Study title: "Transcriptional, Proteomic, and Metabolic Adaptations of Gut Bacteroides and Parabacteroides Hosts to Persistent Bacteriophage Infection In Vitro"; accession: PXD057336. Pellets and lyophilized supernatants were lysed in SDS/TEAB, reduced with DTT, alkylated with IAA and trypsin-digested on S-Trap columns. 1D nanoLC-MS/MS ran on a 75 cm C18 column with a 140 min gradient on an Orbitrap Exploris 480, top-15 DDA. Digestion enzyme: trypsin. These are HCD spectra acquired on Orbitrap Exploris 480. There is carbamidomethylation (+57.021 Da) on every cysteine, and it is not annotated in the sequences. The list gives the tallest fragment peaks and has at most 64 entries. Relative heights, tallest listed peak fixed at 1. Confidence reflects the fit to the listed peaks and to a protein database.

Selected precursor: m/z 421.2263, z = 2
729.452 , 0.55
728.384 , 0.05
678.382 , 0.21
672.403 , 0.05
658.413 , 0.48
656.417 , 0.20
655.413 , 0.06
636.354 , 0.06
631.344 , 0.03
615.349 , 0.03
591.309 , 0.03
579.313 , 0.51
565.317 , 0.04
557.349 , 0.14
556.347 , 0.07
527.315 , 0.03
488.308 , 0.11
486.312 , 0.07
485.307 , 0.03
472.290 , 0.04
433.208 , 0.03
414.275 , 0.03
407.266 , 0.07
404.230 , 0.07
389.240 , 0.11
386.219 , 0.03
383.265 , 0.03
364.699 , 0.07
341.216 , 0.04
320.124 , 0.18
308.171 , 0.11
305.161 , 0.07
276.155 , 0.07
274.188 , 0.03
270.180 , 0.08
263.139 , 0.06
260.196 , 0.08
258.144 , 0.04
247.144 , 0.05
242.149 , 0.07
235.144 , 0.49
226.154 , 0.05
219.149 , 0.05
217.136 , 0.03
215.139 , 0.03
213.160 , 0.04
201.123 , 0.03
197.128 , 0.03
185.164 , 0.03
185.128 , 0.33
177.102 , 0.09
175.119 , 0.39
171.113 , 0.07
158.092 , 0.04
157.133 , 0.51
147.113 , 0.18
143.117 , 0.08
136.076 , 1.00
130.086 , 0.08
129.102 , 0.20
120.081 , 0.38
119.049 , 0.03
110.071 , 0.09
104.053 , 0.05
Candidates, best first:
  YVGDFIK: almost certain, 99%
Monoisotopic mass: 840.4382 Da
Mass error: -0.1 ppm
Bond coverage: 5 of 6
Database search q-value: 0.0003
Observed mass: 840.438 Da
Order taken from the database: G3-D4
Interpreted peaks: 120.081 F immonium; 129.102 y(1)-H2O; 130.086 y(1)-NH3; 136.076 Y immonium; 147.113 y(1); 235.144 a(2); 260.196 y(2); 263.139 b(2); 320.124 GDF internal; 407.266 y(3); 433.208 GDFI internal; 579.313 y(5); 678.382 y(6)
Looks chimeric with: IAGIVLEK (2+), giving 185.128 b(2); 242.149 b(3); 276.155 y(2); 389.240 y(3); 488.308 y(4); 658.413 y(6); 729.452 y(7)